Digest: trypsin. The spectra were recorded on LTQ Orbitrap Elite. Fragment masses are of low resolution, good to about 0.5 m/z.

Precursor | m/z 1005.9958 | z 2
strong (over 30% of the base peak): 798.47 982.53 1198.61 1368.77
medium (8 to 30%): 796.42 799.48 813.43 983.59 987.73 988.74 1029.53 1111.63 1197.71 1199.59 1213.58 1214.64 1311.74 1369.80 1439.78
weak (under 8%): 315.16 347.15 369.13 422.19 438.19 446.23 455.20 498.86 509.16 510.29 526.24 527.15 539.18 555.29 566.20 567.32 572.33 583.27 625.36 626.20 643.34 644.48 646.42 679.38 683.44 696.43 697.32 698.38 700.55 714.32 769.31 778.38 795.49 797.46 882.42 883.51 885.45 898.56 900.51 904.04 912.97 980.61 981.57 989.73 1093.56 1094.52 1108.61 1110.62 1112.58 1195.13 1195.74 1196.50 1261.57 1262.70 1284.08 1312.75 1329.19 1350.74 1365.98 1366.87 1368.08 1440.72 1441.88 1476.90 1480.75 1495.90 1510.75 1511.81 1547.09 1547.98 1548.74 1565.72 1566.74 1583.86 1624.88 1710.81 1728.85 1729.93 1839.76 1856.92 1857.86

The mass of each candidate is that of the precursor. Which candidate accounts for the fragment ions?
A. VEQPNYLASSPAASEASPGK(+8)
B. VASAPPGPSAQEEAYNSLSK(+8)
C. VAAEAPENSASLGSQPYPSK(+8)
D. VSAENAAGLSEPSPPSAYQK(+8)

VSAENAAGLSEPSPPSAYQK(+8), choice D.

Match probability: 0.99
Peak identities:
446.23	y3
555.29	b6-NH3
572.33	b6
625.36	b7-H2O
643.34	b7
644.48	b7 iso1
795.49	b9-H2O
796.42	b9-NH3
797.46	b9-NH3 iso1
798.47	y7
799.48	y7 iso1
813.43	b9
882.42	b10-H2O
883.51	b10-NH3
885.45	y8
900.51	b10
912.97	y18²⁺
982.53	y9
983.59	y9 iso1
1029.53	b11
1093.56	y10-H2O
1108.61	b12-H2O
1111.63	y10
1112.58	y10 iso1
1195.74	b13-H2O
1198.61	y11
1199.59	y11 iso1
1213.58	b13
1214.64	b13 iso1
1311.74	y12
1312.75	y12 iso1
1350.74	y13-H2O
1368.77	y13
1369.80	y13 iso1
1439.78	y14
1440.72	y14 iso1
1510.75	y15
1511.81	y15 iso1
1548.74	b17-NH3
1565.72	b17
1566.74	b17 iso1
1624.88	y16
1710.81	b18-H2O
1728.85	b18
1729.93	b18 iso1
1856.92	b19
1857.86	b19 iso1